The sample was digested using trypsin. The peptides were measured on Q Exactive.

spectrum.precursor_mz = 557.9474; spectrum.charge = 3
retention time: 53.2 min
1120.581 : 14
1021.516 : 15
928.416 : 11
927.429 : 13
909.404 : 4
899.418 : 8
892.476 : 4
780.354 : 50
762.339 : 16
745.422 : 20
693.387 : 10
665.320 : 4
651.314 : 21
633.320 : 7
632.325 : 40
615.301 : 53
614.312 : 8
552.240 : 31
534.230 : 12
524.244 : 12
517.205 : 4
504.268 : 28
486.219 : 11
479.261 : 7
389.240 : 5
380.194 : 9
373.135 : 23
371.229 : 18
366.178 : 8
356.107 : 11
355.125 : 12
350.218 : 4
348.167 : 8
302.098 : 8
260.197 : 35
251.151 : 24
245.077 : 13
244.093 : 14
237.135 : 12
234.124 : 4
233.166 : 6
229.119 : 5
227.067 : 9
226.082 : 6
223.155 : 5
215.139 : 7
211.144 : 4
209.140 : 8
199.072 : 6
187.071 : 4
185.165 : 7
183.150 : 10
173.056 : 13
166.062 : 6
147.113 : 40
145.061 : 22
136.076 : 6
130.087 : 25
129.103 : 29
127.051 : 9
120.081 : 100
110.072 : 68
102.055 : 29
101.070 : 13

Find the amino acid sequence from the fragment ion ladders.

Charge 3+ and m/z 557.9474 put the neutral mass of the precursor at 1670.820 Da.

Take water plus a proton (19.018) as the start and read the y series from the C-terminus:
y1 147.113: +128.095 = K
y2 260.197: +113.084 = L/I
y3 389.240: +129.043 = E
y4 504.268: +115.028 = D
y5 632.325: +128.057 = Q
y7 892.476: +260.151 = a gap, perhaps F + L/I
y8 1021.516: +129.040 = E
y9 1120.581: +99.065 = V
From the final y ion to the whole peptide (MH+): 551.25 = an open gap

The b ladder begins at 1.007 (a proton) and is read from the N-terminus:
b2 173.056: +172.049 = a gap, perhaps D + G
b3 302.098: +129.042 = E
b5 552.240: +250.142 = a gap, perhaps H + L/I
b6 651.314: +99.074 = V
b7 780.354: +129.040 = E
b8 927.429: +147.075 = F

Between the cleavages of b 927.429 and y 632.325, by the precursor mass: 113.08 = L/I

These steps get as far as [172.049 Da]E[250.142 Da]VEFLQDELK, leaving the gaps open. L = Leu or Ile.

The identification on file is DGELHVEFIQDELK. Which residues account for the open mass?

172.049 = DG (calculated 172.048)
250.142 = LH (calculated 250.143)
Whole peptide: calculated 1670.815 Da, measured 1670.820.

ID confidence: 99%
Marked peaks: y1+ 147.113; y2+ 260.197; y3+ 389.240; y4+ 504.268; y5+ 632.325; y7+ 892.476; y8+ 1021.516; y9+ 1120.581; b2+ 173.056; b3+ 302.098; b5+ 552.240; b6+ 651.314; b7+ 780.354; b8+ 927.429; y1-H2O+ 129.103; y1-NH3+ 130.087; y3-H2O+ 371.229; y5-H2O+ 614.312; y5-NH3+ 615.301; b5-H2O+ 534.230; b7-H2O+ 762.339; b8-H2O+ 909.404; a2+ 145.061; a5+ 524.244; int(GE) 187.071; int(HV-CO) 209.140; int(LH-CO) 223.155; int(DE-H2O) 227.067; int(VE) 229.119; int(HV) 237.135; int(QD) 244.093; int(DE) 245.077; int(LH) 251.151; int(HVE-H2O) 348.167; int(LHV) 350.218; int(QDE-H2O) 355.125; int(HVE) 366.178; int(QDE) 373.135; int(ELH) 380.194; int(ELHV) 479.261; int(IQDE) 486.219; immonium Q 101.070; immonium E 102.055; immonium H 110.072; immonium F 120.081